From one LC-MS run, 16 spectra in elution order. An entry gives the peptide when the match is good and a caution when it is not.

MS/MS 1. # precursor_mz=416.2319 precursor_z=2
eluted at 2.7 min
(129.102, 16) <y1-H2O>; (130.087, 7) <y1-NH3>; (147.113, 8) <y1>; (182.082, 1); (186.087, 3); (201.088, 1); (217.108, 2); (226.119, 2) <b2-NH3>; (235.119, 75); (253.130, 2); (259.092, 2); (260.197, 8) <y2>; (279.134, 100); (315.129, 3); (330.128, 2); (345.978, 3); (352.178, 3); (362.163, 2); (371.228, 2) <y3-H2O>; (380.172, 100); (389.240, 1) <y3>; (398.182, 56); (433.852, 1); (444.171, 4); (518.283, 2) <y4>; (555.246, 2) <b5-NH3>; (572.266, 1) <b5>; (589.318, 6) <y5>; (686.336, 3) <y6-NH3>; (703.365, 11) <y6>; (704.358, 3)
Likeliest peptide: KNAEELK (prob. 90%)
Chemical formula: C35H62N10O13 | Explained intensity: 16% | Bonds covered: 6 of 6 | Measured neutral mass: 830.449 Da | Residues whose order the peaks leave open: none

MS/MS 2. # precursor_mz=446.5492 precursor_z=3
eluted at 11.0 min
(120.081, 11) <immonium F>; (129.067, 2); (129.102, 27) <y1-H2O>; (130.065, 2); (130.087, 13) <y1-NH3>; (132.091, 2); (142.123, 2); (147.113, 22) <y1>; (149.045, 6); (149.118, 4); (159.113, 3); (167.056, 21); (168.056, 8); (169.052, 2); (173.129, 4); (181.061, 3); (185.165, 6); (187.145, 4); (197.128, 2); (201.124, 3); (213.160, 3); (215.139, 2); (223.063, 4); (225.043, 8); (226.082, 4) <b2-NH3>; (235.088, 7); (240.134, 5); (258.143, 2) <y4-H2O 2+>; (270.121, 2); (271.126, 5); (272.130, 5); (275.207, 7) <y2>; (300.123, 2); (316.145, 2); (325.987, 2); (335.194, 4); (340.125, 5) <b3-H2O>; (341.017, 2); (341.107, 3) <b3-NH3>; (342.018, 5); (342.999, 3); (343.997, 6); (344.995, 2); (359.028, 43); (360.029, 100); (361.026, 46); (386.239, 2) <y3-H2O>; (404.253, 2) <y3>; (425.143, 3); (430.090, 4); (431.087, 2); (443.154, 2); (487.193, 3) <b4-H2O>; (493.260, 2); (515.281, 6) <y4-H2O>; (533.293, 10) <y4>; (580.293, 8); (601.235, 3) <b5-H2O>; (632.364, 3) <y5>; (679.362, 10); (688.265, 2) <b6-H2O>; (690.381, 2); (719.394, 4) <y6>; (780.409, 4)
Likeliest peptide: QNDFNSVEEKK (prob. 99%)
Chemical formula: C56H88N16O22 | Explained intensity: 26% | Bonds covered: 6 of 10 | Measured neutral mass: 1336.626 Da | Residues whose order the peaks leave open: Q1-N5

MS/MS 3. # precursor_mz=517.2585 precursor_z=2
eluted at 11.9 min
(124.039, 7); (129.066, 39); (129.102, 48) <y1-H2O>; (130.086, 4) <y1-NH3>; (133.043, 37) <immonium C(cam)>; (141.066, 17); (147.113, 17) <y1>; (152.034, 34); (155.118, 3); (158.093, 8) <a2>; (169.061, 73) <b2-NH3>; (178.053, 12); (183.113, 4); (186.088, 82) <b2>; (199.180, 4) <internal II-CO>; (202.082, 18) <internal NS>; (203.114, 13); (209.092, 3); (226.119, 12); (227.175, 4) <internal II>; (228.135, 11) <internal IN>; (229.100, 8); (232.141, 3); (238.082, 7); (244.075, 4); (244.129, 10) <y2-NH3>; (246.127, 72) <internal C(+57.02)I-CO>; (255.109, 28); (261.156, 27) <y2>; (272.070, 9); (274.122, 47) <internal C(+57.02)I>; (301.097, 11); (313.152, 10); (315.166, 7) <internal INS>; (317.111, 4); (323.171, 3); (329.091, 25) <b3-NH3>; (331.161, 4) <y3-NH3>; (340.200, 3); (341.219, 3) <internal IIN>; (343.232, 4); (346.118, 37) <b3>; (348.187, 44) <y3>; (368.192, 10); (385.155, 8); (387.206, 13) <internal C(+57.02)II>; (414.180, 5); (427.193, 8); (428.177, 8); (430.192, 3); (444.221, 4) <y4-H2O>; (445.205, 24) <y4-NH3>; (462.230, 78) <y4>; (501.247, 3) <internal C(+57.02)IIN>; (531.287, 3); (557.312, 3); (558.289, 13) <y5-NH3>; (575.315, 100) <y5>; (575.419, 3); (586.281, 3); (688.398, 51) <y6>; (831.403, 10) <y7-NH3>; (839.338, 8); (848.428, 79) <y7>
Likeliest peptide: GQC(+57.02)IINSNK (prob. 99%)
Chemical formula: C41H72N14O15S | Explained intensity: 76% | Bonds covered: 7 of 8 | Measured neutral mass: 1032.502 Da | Residues whose order the peaks leave open: G1-Q2

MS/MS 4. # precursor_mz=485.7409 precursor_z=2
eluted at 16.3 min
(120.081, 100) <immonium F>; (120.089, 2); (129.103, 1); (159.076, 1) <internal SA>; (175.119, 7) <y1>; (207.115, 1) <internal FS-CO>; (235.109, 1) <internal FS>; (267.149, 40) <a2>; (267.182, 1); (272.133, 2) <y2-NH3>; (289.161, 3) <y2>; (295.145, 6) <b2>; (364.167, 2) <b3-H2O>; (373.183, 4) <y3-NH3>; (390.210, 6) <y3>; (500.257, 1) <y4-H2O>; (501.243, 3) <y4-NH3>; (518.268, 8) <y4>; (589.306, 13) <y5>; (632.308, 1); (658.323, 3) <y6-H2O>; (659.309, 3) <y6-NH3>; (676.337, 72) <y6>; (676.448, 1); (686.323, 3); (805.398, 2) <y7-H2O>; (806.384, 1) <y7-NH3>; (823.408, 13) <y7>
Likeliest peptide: FFSAQTNR (prob. 99%)
Chemical formula: C43H63N13O13 | Explained intensity: 97% | Bonds covered: 7 of 7 | Measured neutral mass: 969.467 Da | Residues whose order the peaks leave open: none

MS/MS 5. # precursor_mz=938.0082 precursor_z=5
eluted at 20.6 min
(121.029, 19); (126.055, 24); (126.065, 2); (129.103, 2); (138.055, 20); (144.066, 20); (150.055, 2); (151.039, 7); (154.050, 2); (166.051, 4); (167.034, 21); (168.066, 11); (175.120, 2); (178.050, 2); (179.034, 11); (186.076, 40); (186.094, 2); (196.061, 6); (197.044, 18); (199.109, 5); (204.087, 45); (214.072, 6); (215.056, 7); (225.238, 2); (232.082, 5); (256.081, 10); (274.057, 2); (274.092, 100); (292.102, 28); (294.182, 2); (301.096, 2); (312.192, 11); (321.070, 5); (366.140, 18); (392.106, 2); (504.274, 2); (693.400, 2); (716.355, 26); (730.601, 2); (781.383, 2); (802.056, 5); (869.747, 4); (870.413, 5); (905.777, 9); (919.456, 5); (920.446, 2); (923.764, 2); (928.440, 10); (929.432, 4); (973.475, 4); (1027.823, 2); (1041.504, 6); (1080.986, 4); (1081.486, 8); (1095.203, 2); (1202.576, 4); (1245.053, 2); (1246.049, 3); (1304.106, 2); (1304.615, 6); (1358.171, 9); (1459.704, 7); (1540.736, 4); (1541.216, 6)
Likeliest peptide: no confident match
Measured neutral mass: 4685.005 Da

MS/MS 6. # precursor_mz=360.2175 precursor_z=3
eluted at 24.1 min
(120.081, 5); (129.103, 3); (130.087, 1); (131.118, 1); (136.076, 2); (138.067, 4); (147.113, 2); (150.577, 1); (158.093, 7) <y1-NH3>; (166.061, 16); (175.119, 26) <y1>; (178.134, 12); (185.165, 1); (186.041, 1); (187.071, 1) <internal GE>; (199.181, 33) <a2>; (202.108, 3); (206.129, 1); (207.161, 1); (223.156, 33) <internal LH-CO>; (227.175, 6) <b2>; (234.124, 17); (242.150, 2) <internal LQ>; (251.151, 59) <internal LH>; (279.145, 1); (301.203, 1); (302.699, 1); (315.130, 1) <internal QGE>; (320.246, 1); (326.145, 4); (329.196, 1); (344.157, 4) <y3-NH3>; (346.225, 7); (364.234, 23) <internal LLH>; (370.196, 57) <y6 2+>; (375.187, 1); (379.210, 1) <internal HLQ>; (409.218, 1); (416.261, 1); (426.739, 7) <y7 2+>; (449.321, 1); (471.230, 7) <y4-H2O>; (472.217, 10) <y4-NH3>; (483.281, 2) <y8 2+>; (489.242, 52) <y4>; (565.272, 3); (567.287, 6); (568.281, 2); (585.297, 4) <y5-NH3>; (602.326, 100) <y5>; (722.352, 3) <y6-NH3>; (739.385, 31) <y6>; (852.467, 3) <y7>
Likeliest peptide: LLLHLQGER (prob. 99%)
Chemical formula: C48H83N15O13 | Explained intensity: 82% | Bonds covered: 6 of 8 | Measured neutral mass: 1077.631 Da | Residues whose order the peaks leave open: Q6-E8

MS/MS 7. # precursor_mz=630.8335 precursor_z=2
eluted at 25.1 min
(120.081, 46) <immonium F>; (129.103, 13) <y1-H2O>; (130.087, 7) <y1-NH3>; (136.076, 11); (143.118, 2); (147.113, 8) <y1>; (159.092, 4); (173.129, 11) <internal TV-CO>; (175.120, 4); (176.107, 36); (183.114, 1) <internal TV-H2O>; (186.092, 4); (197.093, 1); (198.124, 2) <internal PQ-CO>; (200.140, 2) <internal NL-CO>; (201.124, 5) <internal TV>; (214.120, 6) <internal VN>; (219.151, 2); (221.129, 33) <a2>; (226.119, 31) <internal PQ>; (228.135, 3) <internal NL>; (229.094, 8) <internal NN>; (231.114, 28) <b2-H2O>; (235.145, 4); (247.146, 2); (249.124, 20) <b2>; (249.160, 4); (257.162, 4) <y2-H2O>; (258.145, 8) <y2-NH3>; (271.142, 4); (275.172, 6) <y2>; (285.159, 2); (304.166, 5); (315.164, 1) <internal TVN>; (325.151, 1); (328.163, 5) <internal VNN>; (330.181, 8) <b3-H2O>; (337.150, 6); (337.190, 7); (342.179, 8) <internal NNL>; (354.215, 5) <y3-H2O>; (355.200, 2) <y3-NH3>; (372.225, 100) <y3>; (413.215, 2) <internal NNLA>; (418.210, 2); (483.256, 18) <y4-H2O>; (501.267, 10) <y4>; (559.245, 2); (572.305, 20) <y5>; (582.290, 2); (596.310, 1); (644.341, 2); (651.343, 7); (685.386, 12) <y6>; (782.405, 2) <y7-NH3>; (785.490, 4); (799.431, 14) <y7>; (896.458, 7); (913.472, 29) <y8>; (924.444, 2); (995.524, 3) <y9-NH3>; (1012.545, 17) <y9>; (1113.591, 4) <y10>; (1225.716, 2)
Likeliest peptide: FTVNNLAEPQK (prob. 99%)
Chemical formula: C56H89N15O18 | Explained intensity: 80% | Bonds covered: 10 of 10 | Measured neutral mass: 1259.652 Da | Residues whose order the peaks leave open: none

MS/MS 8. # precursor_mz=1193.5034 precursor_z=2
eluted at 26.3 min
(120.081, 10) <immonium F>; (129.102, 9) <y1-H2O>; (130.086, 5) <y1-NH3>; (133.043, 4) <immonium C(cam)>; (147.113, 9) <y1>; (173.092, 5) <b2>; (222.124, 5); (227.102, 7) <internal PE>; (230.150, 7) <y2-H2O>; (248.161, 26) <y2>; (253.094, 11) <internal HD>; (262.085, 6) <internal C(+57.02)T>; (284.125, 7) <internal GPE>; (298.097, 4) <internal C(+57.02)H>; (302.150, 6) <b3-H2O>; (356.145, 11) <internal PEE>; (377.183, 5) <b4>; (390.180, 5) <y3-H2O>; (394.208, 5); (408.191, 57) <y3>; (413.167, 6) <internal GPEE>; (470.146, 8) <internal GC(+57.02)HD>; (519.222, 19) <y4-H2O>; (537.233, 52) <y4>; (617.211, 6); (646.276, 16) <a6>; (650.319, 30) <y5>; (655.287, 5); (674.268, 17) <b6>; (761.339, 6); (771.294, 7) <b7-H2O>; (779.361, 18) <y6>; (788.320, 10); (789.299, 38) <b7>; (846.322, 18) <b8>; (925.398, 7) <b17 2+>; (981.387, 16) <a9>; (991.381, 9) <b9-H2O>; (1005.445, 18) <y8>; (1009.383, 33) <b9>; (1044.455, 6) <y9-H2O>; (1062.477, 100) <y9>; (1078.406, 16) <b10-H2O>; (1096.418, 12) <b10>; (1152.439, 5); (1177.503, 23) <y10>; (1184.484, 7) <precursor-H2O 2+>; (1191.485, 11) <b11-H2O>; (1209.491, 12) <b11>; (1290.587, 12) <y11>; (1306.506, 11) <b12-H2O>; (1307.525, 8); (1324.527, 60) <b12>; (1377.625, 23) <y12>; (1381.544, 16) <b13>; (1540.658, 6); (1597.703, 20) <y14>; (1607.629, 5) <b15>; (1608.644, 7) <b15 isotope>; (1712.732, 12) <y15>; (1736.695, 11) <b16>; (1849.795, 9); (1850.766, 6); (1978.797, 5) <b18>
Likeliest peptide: ATFGC(+57.02)HDGYSLDGPEEIEC(+57.02)TK (prob. 99%)
Chemical formula: C100H148N26O38S2 | Explained intensity: 93% | Bonds covered: 16 of 20 | Measured neutral mass: 2384.992 Da | Residues whose order the peaks leave open: A1-T2, F3-G4, C5-H6, P14-E15

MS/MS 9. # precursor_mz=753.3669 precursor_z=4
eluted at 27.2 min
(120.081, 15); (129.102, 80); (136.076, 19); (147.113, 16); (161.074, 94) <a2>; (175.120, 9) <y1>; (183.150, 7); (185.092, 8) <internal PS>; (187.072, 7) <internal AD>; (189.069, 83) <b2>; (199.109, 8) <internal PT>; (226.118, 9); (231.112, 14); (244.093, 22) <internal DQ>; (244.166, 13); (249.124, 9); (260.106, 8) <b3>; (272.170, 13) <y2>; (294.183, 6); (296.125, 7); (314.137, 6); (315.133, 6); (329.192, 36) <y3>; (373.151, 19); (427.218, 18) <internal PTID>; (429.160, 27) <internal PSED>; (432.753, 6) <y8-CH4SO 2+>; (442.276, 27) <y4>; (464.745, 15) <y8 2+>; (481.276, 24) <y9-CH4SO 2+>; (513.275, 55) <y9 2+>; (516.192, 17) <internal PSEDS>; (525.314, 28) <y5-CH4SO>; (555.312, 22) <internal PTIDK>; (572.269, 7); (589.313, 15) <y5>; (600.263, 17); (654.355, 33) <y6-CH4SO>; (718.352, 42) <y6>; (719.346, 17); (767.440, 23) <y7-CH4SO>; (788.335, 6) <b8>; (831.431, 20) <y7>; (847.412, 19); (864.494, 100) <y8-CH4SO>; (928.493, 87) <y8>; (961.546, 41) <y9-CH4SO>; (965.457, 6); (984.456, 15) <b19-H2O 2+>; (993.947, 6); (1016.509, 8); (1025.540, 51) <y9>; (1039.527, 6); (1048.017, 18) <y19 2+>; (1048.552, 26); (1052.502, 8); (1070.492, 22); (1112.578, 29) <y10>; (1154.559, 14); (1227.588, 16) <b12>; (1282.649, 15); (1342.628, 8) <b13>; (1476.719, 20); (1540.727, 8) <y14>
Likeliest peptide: GMADQDGLKPTIDKPSEDSPPLEM(+15.99)LGPR (prob. 99%)
Chemical formula: C127H208N34O46S2 | Explained intensity: 71% | Bonds covered: 17 of 27 | Measured neutral mass: 3009.438 Da | Residues whose order the peaks leave open: G1-M2, D4-L8, P10-I12, P15-D18

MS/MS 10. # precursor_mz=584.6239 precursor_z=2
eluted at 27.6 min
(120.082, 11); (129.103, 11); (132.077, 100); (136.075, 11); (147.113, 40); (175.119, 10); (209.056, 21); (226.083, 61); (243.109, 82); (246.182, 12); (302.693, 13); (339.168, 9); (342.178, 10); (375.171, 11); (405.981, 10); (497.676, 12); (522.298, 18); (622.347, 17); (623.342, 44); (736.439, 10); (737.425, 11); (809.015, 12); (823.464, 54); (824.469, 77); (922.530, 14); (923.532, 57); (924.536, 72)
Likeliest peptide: unknown
Measured neutral mass: 1167.233 Da

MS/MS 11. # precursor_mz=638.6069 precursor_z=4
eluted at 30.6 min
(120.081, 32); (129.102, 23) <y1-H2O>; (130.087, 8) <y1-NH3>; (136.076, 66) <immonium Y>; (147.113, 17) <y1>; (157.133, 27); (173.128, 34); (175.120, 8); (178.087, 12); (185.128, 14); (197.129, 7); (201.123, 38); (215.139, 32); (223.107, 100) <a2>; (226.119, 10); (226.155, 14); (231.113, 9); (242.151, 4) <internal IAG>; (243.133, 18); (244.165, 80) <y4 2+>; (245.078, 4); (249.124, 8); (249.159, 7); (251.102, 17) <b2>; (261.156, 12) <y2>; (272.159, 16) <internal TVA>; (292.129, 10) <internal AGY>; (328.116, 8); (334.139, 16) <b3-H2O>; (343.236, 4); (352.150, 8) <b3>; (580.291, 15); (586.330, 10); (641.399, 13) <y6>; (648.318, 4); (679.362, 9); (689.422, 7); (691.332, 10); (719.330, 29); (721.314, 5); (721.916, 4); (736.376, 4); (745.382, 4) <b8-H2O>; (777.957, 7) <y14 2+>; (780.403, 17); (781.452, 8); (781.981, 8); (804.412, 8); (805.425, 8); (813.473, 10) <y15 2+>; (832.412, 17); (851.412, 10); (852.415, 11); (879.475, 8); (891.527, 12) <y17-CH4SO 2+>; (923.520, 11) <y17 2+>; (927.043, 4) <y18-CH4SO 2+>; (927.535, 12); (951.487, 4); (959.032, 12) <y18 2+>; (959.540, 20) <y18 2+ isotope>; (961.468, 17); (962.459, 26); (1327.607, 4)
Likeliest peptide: SYTVAIAGYALAQM(+15.99)GRLKGPLLNK (prob. 90%)
Chemical formula: C115H191N31O32S | Explained intensity: 46% | Bonds covered: 10 of 23 | Measured neutral mass: 2550.398 Da | Residues whose order the peaks leave open: S1-Y2, V4-I6, G8-Y9, L11-K18, G19-P20

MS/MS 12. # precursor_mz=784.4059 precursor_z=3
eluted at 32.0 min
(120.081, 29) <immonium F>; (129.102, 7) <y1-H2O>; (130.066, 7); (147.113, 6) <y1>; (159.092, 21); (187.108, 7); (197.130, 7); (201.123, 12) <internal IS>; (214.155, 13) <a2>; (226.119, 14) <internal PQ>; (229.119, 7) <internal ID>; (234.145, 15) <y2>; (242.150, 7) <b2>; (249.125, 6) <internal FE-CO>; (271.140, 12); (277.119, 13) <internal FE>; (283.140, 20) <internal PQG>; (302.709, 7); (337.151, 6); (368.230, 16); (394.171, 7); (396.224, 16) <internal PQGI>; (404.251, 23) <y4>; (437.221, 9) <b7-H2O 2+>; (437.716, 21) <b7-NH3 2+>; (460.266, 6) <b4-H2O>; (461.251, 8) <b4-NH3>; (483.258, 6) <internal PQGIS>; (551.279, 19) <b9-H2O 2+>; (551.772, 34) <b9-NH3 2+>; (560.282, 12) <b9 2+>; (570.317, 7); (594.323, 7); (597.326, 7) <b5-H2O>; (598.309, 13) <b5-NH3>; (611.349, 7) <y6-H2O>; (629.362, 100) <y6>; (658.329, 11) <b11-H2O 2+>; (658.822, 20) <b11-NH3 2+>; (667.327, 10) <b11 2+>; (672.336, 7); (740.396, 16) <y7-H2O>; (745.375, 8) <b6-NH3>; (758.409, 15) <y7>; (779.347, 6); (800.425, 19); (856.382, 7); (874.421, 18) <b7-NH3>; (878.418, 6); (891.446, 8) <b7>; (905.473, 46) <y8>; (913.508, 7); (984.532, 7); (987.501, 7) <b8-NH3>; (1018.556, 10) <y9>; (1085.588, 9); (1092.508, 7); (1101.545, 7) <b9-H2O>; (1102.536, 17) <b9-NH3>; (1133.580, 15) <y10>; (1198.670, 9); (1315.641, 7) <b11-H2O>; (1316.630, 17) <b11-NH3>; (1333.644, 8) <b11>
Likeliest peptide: QLVHHFEIDVDIFEPQGISK (prob. 99%)
Chemical formula: C108H163N27O32 | Explained intensity: 78% | Bonds covered: 11 of 19 | Measured neutral mass: 2350.196 Da | Residues whose order the peaks leave open: Q1-L2, V3-E7, I8-D9, P15-Q16, G17-I18

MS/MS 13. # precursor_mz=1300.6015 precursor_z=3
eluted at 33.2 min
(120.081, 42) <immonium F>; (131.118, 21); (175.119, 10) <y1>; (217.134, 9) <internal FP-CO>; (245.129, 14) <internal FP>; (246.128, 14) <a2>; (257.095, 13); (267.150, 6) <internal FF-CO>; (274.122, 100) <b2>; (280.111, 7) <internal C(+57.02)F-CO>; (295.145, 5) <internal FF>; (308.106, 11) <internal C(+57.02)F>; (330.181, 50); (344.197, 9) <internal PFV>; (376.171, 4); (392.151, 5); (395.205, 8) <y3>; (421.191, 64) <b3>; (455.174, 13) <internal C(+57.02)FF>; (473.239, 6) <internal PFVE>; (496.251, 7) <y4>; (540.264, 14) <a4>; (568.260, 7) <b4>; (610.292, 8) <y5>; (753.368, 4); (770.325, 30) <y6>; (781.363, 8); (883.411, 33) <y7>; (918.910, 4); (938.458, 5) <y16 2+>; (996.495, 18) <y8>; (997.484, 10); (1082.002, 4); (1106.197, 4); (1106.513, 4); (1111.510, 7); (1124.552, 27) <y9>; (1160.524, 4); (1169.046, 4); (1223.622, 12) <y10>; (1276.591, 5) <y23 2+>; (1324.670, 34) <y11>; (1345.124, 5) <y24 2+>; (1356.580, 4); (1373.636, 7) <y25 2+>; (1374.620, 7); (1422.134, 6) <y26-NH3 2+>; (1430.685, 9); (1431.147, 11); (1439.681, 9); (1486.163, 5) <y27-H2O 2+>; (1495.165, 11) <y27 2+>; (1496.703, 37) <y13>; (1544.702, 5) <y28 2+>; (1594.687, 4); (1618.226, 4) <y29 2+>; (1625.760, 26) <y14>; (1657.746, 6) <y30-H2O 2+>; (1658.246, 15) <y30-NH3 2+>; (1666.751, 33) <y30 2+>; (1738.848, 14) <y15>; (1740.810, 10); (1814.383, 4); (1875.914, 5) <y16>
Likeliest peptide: LC(+57.02)FFPFVENGHSESSGQTHLEGDTVQIIC(+57.02)NTGYR (prob. 99%)
Chemical formula: C169H251N47O56S2 | Explained intensity: 77% | Bonds covered: 23 of 33 | Measured neutral mass: 3898.783 Da | Residues whose order the peaks leave open: L1-C2, E8-N9, S12-T18, G22-D23, G32-Y33

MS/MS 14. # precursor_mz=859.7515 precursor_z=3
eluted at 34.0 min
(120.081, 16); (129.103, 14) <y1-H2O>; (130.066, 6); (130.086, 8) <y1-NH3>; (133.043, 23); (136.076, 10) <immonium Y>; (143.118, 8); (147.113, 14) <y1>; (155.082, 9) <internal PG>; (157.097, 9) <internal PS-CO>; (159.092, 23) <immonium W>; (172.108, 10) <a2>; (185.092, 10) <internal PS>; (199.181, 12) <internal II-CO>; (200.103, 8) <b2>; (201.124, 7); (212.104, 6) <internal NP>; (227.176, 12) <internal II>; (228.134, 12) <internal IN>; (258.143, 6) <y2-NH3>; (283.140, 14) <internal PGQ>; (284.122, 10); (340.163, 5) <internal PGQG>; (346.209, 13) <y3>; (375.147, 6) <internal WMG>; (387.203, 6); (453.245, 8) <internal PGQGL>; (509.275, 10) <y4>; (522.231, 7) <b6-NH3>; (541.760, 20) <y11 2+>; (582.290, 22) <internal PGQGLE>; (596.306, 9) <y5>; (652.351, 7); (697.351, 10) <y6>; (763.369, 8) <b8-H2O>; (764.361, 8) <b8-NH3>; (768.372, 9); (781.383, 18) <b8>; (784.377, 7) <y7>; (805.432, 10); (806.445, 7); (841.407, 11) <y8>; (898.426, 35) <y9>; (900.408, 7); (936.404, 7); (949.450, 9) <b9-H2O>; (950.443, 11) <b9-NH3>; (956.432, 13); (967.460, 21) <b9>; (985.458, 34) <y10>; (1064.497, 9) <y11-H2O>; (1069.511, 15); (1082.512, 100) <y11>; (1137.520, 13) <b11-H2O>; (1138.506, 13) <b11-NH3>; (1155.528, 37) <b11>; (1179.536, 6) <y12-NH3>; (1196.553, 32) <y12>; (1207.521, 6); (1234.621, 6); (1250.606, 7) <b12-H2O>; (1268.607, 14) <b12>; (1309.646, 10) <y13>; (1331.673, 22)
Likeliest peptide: QAPGQGLEWMGIINPSGGSTSYAQK (prob. 99%)
Chemical formula: C112H173N31O37S | Explained intensity: 79% | Bonds covered: 16 of 24 | Measured neutral mass: 2576.233 Da | Residues whose order the peaks leave open: Q1-A2, P3-E8, M10-G11, A23-Q24

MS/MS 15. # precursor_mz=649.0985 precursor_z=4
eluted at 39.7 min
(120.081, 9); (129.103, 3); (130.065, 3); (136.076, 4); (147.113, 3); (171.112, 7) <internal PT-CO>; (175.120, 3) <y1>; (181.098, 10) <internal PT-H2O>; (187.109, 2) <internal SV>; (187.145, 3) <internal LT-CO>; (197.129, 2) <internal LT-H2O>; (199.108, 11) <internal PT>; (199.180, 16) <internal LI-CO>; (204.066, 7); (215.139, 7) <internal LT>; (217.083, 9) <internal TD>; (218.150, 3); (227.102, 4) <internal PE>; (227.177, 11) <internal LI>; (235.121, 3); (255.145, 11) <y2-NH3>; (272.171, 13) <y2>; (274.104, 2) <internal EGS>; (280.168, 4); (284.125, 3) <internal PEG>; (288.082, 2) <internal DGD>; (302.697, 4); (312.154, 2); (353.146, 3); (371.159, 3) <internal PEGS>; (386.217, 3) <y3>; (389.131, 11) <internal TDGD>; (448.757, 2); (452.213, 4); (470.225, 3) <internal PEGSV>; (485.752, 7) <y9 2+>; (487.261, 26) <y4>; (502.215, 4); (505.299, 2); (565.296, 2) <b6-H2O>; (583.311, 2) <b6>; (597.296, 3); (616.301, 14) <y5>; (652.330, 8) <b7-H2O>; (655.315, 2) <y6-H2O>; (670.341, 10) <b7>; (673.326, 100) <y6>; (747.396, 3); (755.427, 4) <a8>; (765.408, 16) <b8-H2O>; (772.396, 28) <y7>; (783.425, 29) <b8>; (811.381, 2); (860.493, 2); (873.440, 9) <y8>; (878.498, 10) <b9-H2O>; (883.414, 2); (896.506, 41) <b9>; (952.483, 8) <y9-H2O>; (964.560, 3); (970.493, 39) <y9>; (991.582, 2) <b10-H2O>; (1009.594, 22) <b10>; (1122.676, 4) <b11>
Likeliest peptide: LPEGSVSLIILLTDGDPTVGETNPR (prob. 99%)
Chemical formula: C113H189N29O40 | Explained intensity: 87% | Bonds covered: 15 of 24 | Measured neutral mass: 2592.365 Da | Residues whose order the peaks leave open: L1-V6, L12-D16

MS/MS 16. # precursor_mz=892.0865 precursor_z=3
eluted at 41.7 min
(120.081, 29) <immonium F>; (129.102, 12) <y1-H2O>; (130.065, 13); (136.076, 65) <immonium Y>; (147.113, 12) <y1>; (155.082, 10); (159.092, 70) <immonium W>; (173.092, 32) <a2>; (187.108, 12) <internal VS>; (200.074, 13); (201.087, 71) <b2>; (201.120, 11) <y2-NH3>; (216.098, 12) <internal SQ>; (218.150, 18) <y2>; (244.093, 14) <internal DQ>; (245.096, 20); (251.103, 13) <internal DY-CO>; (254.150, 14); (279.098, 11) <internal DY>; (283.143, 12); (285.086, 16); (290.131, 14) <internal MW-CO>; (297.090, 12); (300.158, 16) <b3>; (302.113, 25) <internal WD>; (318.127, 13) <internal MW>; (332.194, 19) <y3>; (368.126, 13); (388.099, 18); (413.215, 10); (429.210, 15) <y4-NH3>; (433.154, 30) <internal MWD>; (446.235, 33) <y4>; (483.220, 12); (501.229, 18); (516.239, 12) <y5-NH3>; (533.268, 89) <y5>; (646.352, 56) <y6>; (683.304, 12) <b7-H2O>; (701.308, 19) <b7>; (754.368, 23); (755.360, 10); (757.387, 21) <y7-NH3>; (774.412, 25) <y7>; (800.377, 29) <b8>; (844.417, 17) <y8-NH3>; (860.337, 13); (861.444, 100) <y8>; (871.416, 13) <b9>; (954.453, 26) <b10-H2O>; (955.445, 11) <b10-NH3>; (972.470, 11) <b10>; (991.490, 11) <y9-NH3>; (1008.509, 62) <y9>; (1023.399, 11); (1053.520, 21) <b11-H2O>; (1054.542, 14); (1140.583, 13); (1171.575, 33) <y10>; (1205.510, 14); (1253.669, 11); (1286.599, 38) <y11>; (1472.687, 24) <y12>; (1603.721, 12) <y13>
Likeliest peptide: AEVSADQVATVMWDYFSQLSNNAK (prob. 99%)
Chemical formula: C117H176N30O40S | Explained intensity: 80% | Bonds covered: 19 of 23 | Measured neutral mass: 2673.238 Da | Residues whose order the peaks leave open: A1-E2, S4-Q7
Probably mixed in: RMPC(+57.02)AEDYLSVVLNQLC(+57.02)VLHEK, charge 3, m/z 892.11; its peaks: y3 413.215, b7 860.337, b8 1023.399, y9 1140.583, y10 1253.669

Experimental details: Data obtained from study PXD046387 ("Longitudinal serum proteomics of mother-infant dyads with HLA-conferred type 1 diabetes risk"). Taxonomy: Homo sapiens. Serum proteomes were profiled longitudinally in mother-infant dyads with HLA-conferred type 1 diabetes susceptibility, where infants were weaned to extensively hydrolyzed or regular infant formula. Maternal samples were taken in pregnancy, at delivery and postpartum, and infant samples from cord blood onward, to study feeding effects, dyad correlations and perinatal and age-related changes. Serum diluted in 8 M urea, reduced (DTT), alkylated (IAA), trypsin digested, SepPak desalted; 500 ng on EASY-nLC 1200 with 40 cm C18 column, Q Exactive HF, data-dependent top-15 HCD. Conditions of this sample: material: serum; clinical group: HLA-conferred type 1 diabetes risk. Cleaved with trypsin. The mass spectrometer used was Q Exactive HF, with HCD as the fragmentation method.